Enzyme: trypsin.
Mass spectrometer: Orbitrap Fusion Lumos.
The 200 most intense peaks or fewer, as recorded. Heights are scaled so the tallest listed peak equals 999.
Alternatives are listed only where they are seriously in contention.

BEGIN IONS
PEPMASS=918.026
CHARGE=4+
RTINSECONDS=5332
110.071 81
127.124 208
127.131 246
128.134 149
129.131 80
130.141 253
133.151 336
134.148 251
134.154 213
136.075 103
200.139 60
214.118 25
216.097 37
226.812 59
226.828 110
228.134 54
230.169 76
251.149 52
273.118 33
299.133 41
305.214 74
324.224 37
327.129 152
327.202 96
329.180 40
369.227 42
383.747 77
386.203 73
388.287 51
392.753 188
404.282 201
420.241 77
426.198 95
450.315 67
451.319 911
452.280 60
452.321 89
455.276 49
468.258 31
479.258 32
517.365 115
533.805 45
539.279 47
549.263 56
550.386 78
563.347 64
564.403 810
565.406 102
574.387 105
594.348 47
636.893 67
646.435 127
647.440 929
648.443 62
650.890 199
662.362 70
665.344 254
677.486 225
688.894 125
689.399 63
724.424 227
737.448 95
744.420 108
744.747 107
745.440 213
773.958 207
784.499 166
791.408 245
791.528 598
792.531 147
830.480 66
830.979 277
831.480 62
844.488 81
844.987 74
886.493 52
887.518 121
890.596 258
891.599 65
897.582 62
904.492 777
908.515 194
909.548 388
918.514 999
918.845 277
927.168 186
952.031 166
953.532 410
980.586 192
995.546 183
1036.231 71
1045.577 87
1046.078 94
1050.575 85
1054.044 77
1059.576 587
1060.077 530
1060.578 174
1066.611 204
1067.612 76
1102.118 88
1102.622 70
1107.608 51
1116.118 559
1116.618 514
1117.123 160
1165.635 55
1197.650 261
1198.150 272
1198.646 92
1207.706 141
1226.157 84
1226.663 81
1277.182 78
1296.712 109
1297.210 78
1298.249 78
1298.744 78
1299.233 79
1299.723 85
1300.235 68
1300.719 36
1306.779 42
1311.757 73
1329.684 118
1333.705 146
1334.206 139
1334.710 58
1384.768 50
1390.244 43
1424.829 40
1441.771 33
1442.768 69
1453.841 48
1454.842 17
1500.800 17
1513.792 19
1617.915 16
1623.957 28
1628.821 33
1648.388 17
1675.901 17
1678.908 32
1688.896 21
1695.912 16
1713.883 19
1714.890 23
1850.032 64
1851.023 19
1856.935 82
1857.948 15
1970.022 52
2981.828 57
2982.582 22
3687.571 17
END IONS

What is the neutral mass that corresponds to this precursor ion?
Multiplying (m/z − 1.00728) by 4 gives a neutral mass of 3668.075 Da.

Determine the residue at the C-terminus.
Lysine [K].

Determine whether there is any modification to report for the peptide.
Yes, the following: a TMTpro tag on the N-terminus and a TMTpro tag on K28.

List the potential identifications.
(+304.21)-VIGYTDLPGRLPTQSSQLYGTNLVNLLK(+304.21) [very strong, 99%]

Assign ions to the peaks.
451.319 y(1), 564.403 y(2), 677.486 y(3), 791.528 y(4), 890.596 y(5), 404.282 b(1), 517.365 b(2), 574.387 b(3), 737.448 b(4), 953.532 b(6), 1066.611 b(7), 688.894 b(10)++, 745.440 b(11)++, 844.488 b(13)++, 908.515 b(14)++, 952.031 b(15)++, 995.546 b(16)++, 1059.576 b(17)++, 1116.118 b(18)++, 1197.650 b(19)++, 1226.157 b(20)++, 1333.705 b(22)++, 1390.244 b(23)++, 1050.575 b(17)-H2O++, 1107.608 b(18)-NH3++, 200.139 NL-CO internal, 214.118 VN internal, 216.097 QS internal, 228.134 NL internal, 273.118 GTN internal, 327.202 NLV internal, 329.180 SQL internal, 386.203 GTNL internal, 136.075 imm. Y, 305.214 tag ion, 127.124 tag reporter, 127.131 tag reporter, 128.134 tag reporter, 129.131 tag reporter, 130.141 tag reporter, 133.151 tag reporter, 134.148 tag reporter, 134.154 tag reporter, 452.321 y(1) 13C, 565.406 y(2) 13C, 689.399 b(10)++ 13C, 792.531 y(4) 13C, 844.987 b(13)++ 13C, 891.599 y(5) 13C, 1060.077 b(17)++ 13C, 1060.578 b(17)++ 13C2, 1067.612 b(7) 13C, 1116.618 b(18)++ 13C, 1117.123 b(18)++ 13C2, 1198.150 b(19)++ 13C, 1198.646 b(19)++ 13C2, 1226.663 b(20)++ 13C, 1334.206 b(22)++ 13C, 1334.710 b(22)++ 13C2
Likely co-fragmented peptide: (+304.21)-DLEEIPDNVIADLDIHPVK(+304.21), charge 3, m/z 918.51; its peaks: 550.386 y(2), 647.440 y(3), 662.362 b(3), 784.499 y(4), 791.408 b(4), 897.582 y(5), 904.492 b(5), 1311.757 y(9), 1329.684 b(9), 1442.768 b(10), 1513.792 b(11), 1628.821 b(12), 1850.032 y(14), 1856.935 b(14), 1970.022 b(15)